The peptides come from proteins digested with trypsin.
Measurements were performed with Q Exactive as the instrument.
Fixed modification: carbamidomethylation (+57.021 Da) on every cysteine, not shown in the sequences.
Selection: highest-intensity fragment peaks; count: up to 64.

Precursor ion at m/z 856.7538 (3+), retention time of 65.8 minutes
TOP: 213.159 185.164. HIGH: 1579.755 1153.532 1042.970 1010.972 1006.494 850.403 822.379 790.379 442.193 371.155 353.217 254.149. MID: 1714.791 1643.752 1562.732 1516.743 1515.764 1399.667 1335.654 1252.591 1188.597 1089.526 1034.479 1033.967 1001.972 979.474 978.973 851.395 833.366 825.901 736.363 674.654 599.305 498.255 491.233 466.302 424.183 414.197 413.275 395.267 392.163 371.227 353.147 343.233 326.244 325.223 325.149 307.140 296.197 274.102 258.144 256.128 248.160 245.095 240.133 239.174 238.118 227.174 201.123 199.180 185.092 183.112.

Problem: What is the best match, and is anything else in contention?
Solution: VIISAPSADAPM[+15.9949]FVM[+15.9949]GVNHTSYTK
Est. probability: 99%
Close rivals: none in contention

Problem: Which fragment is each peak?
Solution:
ion	m/z
internal IS-H2O	183.112
internal PS	185.092
a2	185.164
internal II-CO	199.180
internal IS	201.123
b2	213.159
internal II	227.174
internal SAP-H2O	238.118
internal PM[+15.9949]	245.095
y2	248.160
internal SAP	256.128
internal SAD	274.102
b3	326.244
internal PSAD	371.155
internal PM[+15.9949]F	392.163
b4-H2O	395.267
b4	413.275
internal PSADA	442.193
b5-H2O	466.302
internal PM[+15.9949]FV	491.233
y4	498.255
y5	599.305
y6	736.363
y14-CH4SO^2+	790.379
y14^2+	822.379
y7	850.403
y9	1006.494
y19-CH4SO^2+	1010.972
y19-H2O^2+	1033.967
y19^2+	1042.970
y10-CH4SO	1089.526
y10	1153.532
y11-CH4SO	1188.597
y11	1252.591
y12	1399.667
y14-CH4SO	1579.755
y14	1643.752
y15	1714.791

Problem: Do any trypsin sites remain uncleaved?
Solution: It has none.